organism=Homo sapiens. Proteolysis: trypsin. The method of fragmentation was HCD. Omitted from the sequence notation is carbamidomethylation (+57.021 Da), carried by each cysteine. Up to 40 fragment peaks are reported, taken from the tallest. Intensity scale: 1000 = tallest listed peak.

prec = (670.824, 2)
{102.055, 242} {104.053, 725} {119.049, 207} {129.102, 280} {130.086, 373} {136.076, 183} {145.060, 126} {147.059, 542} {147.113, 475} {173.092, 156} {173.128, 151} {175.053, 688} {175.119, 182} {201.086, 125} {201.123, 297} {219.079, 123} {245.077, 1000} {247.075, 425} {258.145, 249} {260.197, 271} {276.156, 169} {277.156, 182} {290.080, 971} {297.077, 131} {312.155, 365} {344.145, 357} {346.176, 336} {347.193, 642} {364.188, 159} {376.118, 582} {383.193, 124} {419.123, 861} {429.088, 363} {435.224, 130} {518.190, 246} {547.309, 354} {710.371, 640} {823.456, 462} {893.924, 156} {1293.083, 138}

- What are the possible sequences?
  [Carbamyl]-MDEVLYSIAEK, 99%

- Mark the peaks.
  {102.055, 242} [immonium E] {104.053, 725} [immonium M] {119.049, 207} [?] {129.102, 280} [y1-H2O] {130.086, 373} [y1-NH3] {136.076, 183} [immonium Y] {145.060, 126} [?] {147.059, 542} [a1] {147.113, 475} [y1] {173.092, 156} [int(AE-CO)] {173.128, 151} [int(SI-CO)] {175.053, 688} [b1] {175.119, 182} [?] {201.086, 125} [int(AE)] {201.123, 297} [int(SI)] {219.079, 123} [?] {245.077, 1000} [int(DE)] {247.075, 425} [?] {258.145, 249} [y2-H2O] {260.197, 271} [?] {276.156, 169} [y2] {277.156, 182} [int(LY)] {290.080, 971} [b2] {297.077, 131} [?] {312.155, 365} [?] {344.145, 357} [int(DEV)] {346.176, 336} [int(LYS-H2O)] {347.193, 642} [y3] {364.188, 159} [int(LYS)] {376.118, 582} [?] {383.193, 124} [?] {419.123, 861} [b3] {429.088, 363} [?] {435.224, 130} [int(YSIA)] {518.190, 246} [b4] {547.309, 354} [y5] {710.371, 640} [y6] {823.456, 462} [y7] {893.924, 156} [?] {1293.083, 138} [?]

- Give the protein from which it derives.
  Thioredoxin-like protein 4A (TXNL4A, P83876), residues 41 to 51.

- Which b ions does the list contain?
  b1, b2, b3 and b4.

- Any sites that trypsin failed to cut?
  No missed sites.

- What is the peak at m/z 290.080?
  It is b2 at m/z 290.080: the first 2 residues (MD), charge 1+.